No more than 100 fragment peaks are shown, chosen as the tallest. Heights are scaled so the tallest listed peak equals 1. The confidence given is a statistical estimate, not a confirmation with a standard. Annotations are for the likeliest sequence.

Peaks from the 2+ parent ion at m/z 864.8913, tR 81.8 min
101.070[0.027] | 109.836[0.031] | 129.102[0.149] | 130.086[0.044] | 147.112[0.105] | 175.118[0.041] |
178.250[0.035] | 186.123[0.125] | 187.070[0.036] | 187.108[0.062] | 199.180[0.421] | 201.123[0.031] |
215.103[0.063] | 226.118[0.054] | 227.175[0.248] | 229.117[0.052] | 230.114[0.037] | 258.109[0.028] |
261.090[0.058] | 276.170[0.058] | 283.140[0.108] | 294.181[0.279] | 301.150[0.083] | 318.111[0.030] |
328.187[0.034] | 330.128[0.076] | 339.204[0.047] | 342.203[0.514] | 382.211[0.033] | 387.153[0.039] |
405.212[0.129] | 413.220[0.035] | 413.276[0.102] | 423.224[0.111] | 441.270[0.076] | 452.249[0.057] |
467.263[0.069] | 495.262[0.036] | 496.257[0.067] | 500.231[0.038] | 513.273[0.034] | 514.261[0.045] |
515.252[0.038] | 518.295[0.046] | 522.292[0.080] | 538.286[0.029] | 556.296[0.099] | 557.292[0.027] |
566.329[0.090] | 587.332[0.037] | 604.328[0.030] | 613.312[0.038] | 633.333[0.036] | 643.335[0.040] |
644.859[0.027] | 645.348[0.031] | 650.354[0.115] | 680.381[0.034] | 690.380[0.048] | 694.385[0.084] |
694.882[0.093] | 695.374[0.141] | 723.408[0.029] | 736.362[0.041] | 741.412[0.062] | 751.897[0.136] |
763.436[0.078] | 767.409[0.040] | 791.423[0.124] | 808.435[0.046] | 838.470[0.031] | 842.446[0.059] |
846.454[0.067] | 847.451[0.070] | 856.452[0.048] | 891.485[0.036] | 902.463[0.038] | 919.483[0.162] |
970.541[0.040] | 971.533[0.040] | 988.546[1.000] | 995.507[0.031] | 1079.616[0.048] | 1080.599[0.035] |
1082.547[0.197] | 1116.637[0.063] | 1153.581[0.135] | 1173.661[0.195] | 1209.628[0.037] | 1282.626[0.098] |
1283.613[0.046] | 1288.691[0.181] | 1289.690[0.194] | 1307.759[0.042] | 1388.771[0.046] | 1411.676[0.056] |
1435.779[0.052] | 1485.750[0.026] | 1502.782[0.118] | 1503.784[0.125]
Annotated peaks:
y_1	175.118
y_3	405.212
y_4	518.295
y_6	690.380
y_7	791.423
y_8	919.483
y_9	1082.547
y_10	1153.581
y_11	1282.626
y_12	1411.676
b_2	187.070
b_3	318.111
y_8-NH3	902.463
imm Q	101.070
Putative peptide: DAMEEAYQTTALTER
Est. probability: 90%
Modifications: none
Calculated monoisotopic mass: 1727.7672 Da

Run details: Sample conditions: organism: Saccharomyces cerevisiae. Proteolysis: trypsin. Tandem mass spectra were obtained by HCD.